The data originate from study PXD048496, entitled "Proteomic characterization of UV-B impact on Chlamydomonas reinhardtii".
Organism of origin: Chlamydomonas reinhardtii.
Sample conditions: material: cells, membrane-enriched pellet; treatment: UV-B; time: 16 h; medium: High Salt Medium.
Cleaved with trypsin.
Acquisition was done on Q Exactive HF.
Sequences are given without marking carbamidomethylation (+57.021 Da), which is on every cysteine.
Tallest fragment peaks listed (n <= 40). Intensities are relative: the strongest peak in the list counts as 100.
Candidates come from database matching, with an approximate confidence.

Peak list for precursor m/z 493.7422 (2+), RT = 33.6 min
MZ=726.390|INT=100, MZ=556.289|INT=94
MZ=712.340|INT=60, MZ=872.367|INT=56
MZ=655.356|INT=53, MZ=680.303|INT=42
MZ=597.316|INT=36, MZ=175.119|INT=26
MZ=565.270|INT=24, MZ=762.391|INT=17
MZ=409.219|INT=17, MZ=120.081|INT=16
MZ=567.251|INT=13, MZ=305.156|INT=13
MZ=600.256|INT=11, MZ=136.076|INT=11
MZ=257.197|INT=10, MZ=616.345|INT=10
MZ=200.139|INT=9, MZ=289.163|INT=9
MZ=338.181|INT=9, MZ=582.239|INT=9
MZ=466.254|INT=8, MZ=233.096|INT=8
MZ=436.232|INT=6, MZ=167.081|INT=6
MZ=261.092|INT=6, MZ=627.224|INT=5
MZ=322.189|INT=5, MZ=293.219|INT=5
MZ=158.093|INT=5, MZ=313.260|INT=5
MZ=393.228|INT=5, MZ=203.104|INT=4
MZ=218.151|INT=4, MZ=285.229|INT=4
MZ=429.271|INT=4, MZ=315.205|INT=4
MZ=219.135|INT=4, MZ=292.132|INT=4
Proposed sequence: EMAVFAYR
Match confidence: confident, 99%
Not ruled out: none in contention
Theoretical neutral mass: 985.4691 Da
Precursor error: +0.7 ppm
Bonds covered: 6 of 7
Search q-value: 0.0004
Precursor neutral mass: 985.470 Da
Stretches of unproven order: E1-M2
Matched peaks: 726.390 = y6+ | 556.289 = y4+ | 655.356 = y5+ | 175.119 = y1+ | 409.219 = y3+ | 120.081 = immonium F | 136.076 = immonium Y | 338.181 = y2+ | 233.096 = a2+ | 261.092 = b2+ | 158.093 = y1-NH3+
Looks chimeric with: LCDFGFAR (2+), giving 393.228 = y3+ | 597.316 = y5+ | 712.340 = y6+ | 872.367 = y7+